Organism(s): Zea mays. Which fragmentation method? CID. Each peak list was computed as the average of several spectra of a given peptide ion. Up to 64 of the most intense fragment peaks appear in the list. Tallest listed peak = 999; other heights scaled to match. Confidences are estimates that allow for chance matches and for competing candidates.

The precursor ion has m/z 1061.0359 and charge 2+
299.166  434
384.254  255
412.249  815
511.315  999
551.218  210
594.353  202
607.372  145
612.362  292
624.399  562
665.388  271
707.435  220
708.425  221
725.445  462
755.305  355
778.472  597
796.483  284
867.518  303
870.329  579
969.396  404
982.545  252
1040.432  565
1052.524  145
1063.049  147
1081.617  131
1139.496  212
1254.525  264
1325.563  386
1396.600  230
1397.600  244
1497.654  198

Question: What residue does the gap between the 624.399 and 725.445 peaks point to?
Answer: gap=101.046; residue=threonine (T); residue mass=101.048

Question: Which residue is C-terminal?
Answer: Arginine, i.e. R.

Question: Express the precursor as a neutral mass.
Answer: The m/z less the proton mass (1.00728), all multiplied by 2, is 2120.057 Da.

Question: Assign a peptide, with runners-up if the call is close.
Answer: AINLVLTAADVAVDGFC[Carbamidomethyl]ESR (99%)

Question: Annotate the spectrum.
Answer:
* 299.166 = b3
* 384.254 = a4
* 412.249 = b4
* 511.315 = b5
* 551.218 = y4
* 607.372 = b6-NH3
* 624.399 = b6
* 707.435 = b7-H2O
* 708.425 = b7-NH3
* 725.445 = b7
* 755.305 = y6
* 778.472 = b8-H2O
* 796.483 = b8
* 867.518 = b9
* 870.329 = y7
* 969.396 = y8
* 982.545 = b10
* 1040.432 = y9
* 1081.617 = b11
* 1139.496 = y10
* 1254.525 = y11
* 1325.563 = y12
* 1396.600 = y13
* 1397.600 = y13 M+1
* 1497.654 = y14

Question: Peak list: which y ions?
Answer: y4, y6, y7, y8, y9, y10, y11, y12, y13 and y14.

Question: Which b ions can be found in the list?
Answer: b3, b4, b5, b6, b7, b8, b9, b10 and b11.

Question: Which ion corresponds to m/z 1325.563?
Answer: The peak at m/z 1325.563 belongs to y12, i.e. the last 12 residues (ADVAVDGFCESR), charge 1+.